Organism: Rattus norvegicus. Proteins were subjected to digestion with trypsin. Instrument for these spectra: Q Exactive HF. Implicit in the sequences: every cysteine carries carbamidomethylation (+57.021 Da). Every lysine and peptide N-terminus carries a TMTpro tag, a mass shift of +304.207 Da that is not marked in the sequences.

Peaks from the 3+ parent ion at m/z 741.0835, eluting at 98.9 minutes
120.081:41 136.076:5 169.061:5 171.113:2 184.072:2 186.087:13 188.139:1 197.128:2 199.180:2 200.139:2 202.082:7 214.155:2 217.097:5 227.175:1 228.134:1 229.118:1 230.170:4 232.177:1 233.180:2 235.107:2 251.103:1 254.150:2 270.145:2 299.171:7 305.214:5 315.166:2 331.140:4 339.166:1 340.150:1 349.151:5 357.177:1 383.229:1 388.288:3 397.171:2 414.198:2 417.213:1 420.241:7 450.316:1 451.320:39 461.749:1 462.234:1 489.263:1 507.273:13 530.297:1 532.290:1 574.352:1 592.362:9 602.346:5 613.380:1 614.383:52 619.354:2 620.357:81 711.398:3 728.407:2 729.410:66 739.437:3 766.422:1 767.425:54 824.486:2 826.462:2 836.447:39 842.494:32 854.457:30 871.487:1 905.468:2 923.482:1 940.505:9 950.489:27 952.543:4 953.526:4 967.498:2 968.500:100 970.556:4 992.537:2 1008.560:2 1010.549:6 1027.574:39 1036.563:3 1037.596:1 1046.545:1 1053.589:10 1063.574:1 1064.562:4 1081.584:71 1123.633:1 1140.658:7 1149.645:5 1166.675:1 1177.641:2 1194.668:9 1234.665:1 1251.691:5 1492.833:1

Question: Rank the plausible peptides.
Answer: DSIFSNLIGQLDYK
Estimated probability: 0.99
Runners-up: nothing close

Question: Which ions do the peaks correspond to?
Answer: {"F immonium": 120.08, "Y immonium": 136.08, "IG internal": 171.11, "SN-H2O internal": 184.07, "GQ internal": 186.09, "LI-CO internal": 199.18, "NL-CO internal": 200.14, "SN internal": 202.08, "FS-H2O internal": 217.10, "LI internal": 227.18, "NL internal": 228.13, "LD internal": 229.12, "FS internal": 235.11, "IGQ internal": 299.17, "intact tag": 305.21, "SNL internal": 315.17, "FSN-H2O internal": 331.14, "FSN internal": 349.15, "QLD internal": 357.18, "GQLD internal": 414.20, "b1": 420.24, "y1": 451.32, "IFSN internal": 462.23, "b2-H2O": 489.26, "b2": 507.27, "a3": 592.36, "b3-H2O": 602.35, "y2": 614.38, "b3": 620.36, "y3-H2O": 711.40, "y3": 729.41, "b4": 767.43, "y4-H2O": 824.49, "a5": 826.46, "b5-H2O": 836.45, "y4": 842.49, "b5": 854.46, "a6": 940.51, "b6-H2O": 950.49, "y5-H2O": 952.54, "y5-NH3": 953.53, "b6": 968.50, "y5": 970.56, "y6-NH3": 1010.55, "y6": 1027.57, "a7": 1053.59, "b7-H2O": 1063.57, "b7-NH3": 1064.56, "b7": 1081.58, "y7-NH3": 1123.63, "y7": 1140.66, "a8": 1166.68, "b8-NH3": 1177.64, "b8": 1194.67, "b9-NH3": 1234.67, "b9": 1251.69, "b11": 1492.83}

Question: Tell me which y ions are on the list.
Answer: y1, y2, y3, y4, y5, y6 and y7.

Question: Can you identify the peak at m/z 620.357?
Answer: You are looking at b3 at m/z 620.357, which corresponds to the first 3 residues (DSI), charge 1+.

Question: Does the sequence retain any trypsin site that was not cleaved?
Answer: Missed sites: 0.